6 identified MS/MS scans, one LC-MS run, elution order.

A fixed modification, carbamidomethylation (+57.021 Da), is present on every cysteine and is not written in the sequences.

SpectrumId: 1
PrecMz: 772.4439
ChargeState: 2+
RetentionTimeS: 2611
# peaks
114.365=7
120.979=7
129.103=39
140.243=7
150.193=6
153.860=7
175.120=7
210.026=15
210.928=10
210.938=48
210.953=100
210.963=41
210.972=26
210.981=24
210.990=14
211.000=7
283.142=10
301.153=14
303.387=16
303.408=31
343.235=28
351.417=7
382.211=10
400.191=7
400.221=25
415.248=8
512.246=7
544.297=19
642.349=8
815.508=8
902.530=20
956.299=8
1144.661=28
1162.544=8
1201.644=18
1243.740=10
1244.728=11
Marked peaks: {"y3": 343.235, "y7": 815.508, "y8": 902.530, "y10": 1144.661, "y11": 1243.740, "b3": 301.153, "b4": 400.221, "b6": 642.349, "b11": 1201.644, "y1-H2O": 129.103, "b3-H2O": 283.142, "b4-H2O": 382.211}
Proposed peptide: DGKVEISSEKKPVK
Certainty: probable, 90%
Modified residues: none
Precursor error: +7.5 ppm
Order not fixed by the main ion series: D1-K3, E5-I6, S8-K11, P12-K14

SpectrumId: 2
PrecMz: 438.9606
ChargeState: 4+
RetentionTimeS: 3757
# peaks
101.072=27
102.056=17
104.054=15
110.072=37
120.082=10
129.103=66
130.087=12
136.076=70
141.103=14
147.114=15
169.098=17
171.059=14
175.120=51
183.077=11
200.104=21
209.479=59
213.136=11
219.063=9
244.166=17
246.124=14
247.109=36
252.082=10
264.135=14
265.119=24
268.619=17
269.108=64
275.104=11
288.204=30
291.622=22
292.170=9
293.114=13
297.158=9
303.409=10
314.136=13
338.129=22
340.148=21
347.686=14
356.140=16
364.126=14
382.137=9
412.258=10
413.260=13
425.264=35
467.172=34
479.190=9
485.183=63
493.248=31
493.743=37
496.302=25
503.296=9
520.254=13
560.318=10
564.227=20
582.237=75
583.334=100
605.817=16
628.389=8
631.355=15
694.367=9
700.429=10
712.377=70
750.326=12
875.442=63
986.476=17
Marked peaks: {"y1": 175.120, "y2": 288.204, "y3": 425.264, "y3++": 213.136, "y4": 496.302, "y5": 583.334, "y5++": 292.170, "y6": 712.377, "y7": 875.442, "b2": 269.108, "b3": 356.140, "b4": 485.183, "b5": 582.237, "b5++": 291.622, "b6++": 340.148, "b7": 750.326, "y6-H2O": 694.367, "y6-H2O++": 347.686, "y8-NH3": 986.476, "y8-H2O++": 493.248, "y8-NH3++": 493.743, "b3-H2O": 338.129, "b4-H2O": 467.172, "b5-H2O": 564.227, "internal PA-CO": 141.103, "internal PA": 169.098, "internal AQ": 200.104, "internal YE-CO": 265.119, "internal YE-H2O": 275.104, "internal YE": 293.114, "internal PAQ": 297.158, "internal SEP": 314.136, "imm. Q": 101.072, "imm. E": 102.056, "imm. M": 104.054, "imm. H": 110.072, "imm. Y": 136.076}
Proposed peptide: MHSEPPAQYESAHLR
Certainty: confident, 99%
Modified residues: none
Precursor error: +4.8 ppm
Order not fixed by the main ion series: M1-H2

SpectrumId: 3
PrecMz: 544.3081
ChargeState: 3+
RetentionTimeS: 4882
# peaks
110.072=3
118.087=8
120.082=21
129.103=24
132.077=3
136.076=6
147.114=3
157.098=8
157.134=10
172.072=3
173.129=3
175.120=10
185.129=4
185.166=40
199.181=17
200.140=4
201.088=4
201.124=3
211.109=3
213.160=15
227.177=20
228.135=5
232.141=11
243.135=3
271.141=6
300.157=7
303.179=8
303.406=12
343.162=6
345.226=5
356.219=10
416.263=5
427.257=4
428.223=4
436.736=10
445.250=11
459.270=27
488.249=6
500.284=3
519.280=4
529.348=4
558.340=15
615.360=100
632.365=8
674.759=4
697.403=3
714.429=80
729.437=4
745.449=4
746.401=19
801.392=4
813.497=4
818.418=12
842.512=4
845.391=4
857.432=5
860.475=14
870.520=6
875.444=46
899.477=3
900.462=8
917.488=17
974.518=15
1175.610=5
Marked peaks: {"y1": 175.120, "y2": 232.141, "y3": 345.226, "y4": 459.270, "y5": 558.340, "y6": 615.360, "y7": 714.429, "y8": 813.497, "y9": 870.520, "b2++": 129.103, "b4": 500.284, "b7": 818.418, "b8": 917.488, "y7-NH3": 697.403, "b7-NH3": 801.392, "b8-H2O": 899.477, "b8-NH3": 900.462, "internal GV": 157.098, "internal NG": 172.072, "internal NL-CO": 200.140, "internal NL": 228.135, "internal NGV": 271.141, "imm. F": 120.082}
Proposed peptide: KKENFNGVVGVNLGR
Certainty: confident, 99%
Modified residues: none
Precursor error: +4.5 ppm
Order not fixed by the main ion series: E3-N4, F5-N6

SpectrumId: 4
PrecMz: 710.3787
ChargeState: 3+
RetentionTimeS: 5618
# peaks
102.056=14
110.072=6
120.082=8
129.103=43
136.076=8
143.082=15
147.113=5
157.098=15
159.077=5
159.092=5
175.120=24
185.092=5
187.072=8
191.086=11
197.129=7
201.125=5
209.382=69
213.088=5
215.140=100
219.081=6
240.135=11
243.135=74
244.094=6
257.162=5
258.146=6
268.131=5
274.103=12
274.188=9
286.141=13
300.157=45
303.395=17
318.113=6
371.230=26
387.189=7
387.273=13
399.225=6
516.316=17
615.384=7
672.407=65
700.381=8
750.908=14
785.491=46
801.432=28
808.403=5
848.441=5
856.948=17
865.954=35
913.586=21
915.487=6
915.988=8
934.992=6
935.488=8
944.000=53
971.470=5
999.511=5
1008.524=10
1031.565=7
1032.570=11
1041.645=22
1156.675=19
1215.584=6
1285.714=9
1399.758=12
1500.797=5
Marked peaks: {"y1": 175.120, "y2": 274.188, "y3": 387.273, "y4": 516.316, "y5": 615.384, "y6": 672.407, "y7": 785.491, "y8": 913.586, "y9": 1041.645, "y10": 1156.675, "y11": 1285.714, "y12": 1399.758, "y12++": 700.381, "y13": 1500.797, "y13++": 750.908, "y14++": 801.432, "y15++": 865.954, "y16++": 915.487, "y17++": 944.000, "y18++": 1008.524, "b2": 243.135, "b3": 300.157, "b4": 399.225, "y2-NH3": 257.162, "y15-H2O++": 856.948, "y17-H2O++": 934.992, "y17-NH3++": 935.488, "y18-H2O++": 999.511, "a2": 215.140, "a4": 371.230, "internal GV-CO": 129.103, "internal GV": 157.098, "internal EG-CO": 159.077, "internal EG": 187.072, "internal NE": 244.094, "internal EGV-H2O": 268.131, "internal EGV": 286.141, "internal GVET": 387.189, "imm. E": 102.056, "y16++ isotope": 915.988}
Proposed peptide: LEGVETTNEDQKLGVEIVR
Certainty: confident, 99%
Modified residues: none
Precursor error: +6.1 ppm
Order not fixed by the main ion series: none

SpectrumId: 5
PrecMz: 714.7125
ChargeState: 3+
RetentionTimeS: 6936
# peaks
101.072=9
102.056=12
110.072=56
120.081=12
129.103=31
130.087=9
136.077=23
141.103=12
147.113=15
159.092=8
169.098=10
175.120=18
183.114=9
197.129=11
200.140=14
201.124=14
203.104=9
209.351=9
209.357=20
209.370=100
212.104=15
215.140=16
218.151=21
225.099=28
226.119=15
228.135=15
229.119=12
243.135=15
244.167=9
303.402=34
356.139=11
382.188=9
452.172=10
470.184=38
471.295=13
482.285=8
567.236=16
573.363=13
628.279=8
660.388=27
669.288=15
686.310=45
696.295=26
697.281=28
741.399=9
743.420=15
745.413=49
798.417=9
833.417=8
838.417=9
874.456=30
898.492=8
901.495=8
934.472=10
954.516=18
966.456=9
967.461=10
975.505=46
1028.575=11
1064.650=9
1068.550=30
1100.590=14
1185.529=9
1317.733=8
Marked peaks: {"y1": 147.113, "y2": 218.151, "y5": 573.363, "y7": 745.413, "y8": 874.456, "y9": 975.505, "b2": 229.119, "b6": 741.399, "b7": 798.417, "b9": 954.516, "b10": 1068.550, "y1-H2O": 129.103, "y1-NH3": 130.087, "y2-H2O": 200.140, "b16-NH3++": 833.417, "a2": 201.124, "imm. E": 102.056, "imm. H": 110.072, "imm. Y": 136.077}
Proposed peptide: LDIVHYGVGNVTEGDLELAK
Certainty: confident, 99%
Modified residues: none
Precursor error: +7.1 ppm
Order not fixed by the main ion series: L1-D2, I3-Y6, V8-G9, G14-D15, L16-L18

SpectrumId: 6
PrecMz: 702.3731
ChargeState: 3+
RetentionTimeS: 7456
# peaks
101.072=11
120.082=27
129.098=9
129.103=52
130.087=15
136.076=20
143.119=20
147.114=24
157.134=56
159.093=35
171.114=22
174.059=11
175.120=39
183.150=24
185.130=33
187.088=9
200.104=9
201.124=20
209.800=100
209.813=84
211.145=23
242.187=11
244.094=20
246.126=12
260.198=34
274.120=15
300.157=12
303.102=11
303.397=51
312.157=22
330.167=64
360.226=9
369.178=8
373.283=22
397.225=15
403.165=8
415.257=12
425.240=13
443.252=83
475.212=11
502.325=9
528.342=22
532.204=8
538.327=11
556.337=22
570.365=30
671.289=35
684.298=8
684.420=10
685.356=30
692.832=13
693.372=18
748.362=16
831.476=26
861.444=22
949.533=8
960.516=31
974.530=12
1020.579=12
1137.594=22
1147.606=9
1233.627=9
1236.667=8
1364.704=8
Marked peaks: {"y1": 175.120, "y7": 748.362, "y8": 861.444, "y9": 974.530, "y10": 1137.594, "y11": 1236.667, "b2": 185.130, "b3": 300.157, "a2": 157.134, "imm. Q": 101.072, "imm. Y": 136.076}
Proposed peptide: ALDQLEAQVYILSKDEGGR
Certainty: confident, 99%
Modified residues: none
Precursor error: +8.3 ppm
Order not fixed by the main ion series: A1-L2, Q4-Q8, S13-G18

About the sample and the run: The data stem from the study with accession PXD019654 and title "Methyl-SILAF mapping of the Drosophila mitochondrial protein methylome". The specimen is from Drosophila melanogaster. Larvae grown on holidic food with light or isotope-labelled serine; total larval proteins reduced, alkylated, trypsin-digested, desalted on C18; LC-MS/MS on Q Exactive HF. The proteins underwent trypsin digestion. Fragmentation type: HCD.